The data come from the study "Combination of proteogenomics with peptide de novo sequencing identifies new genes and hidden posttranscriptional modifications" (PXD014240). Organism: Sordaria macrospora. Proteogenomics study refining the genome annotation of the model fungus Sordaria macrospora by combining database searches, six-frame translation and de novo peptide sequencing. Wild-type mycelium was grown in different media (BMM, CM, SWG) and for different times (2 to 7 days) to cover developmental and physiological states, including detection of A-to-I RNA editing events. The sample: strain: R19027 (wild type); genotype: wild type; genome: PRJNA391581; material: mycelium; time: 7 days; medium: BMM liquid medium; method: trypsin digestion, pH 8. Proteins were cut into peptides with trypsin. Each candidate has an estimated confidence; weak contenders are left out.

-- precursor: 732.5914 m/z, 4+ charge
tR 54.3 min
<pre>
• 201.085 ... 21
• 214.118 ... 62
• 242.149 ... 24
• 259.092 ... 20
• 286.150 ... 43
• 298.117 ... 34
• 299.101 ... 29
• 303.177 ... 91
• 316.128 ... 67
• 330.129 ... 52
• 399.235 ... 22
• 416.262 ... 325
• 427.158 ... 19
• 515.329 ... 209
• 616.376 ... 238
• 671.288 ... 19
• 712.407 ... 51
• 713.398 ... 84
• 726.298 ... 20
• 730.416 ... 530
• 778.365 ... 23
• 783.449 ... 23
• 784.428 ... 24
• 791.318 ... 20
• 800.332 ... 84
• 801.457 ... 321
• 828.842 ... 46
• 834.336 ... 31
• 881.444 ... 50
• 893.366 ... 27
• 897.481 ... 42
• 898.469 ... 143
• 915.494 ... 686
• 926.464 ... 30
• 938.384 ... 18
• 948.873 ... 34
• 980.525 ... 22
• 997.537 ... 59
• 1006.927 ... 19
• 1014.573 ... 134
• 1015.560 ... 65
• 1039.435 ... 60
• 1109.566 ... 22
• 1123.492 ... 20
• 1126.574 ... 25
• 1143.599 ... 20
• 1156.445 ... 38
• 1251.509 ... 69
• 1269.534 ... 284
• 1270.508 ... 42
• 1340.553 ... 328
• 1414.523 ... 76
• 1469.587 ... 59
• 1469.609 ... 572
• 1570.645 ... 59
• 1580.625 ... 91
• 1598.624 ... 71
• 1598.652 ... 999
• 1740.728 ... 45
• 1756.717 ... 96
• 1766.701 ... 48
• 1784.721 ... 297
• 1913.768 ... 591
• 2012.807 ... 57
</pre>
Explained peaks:
303.177 y2 +QR
416.262 y3 +I
515.329 y4 +V
616.376 y5 +T
730.416 y6 +N
801.457 y7 +A
915.494 y8 +N
1014.573 y9 +V
1143.599 y10 +E
242.149 b3 +ALG
778.365 b7
938.384 b8 +C[Carbamidomethyl]
1039.435 b9 +T
1269.534 b11 +TE
1340.553 b12 +A
1469.609 b13 +E
1598.652 b14 +E
1784.721 b15 +W
1913.768 b16 +E
2012.807 b17 +V
1006.927 b17++
286.150 y2-NH3
399.235 y3-NH3
712.407 y6-H2O
713.398 y6-NH3
783.449 y7-H2O
784.428 y7-NH3
897.481 y8-H2O
898.469 y8-NH3
997.537 y9-NH3
1126.574 y10-NH3
1251.509 b11-H2O
726.298 b13-H2O++
1580.625 b14-H2O
1766.701 b15-H2O
201.085 internal EA
214.118 internal VN
259.092 internal EE
298.117 internal EW-H2O
316.128 internal EW
330.129 internal EAE
Peptide matches:
1. ALGFDHHC[Carbamidomethyl]TTEAEEWEVNANTVIQR (99%)
Modifications: carbamidomethylation on C8 | Elemental formula: C125H187N37O43S | Theoretical neutral mass: 2926.3304 Da | Bonds covered: 17 of 24 | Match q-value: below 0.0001 | Protein match: Adenosine deaminase domain-containing protein (SMACR_07113, A0A8S8ZWW9) | Taxon: Sordaria macrospora | Precursor neutral mass: 2926.336 Da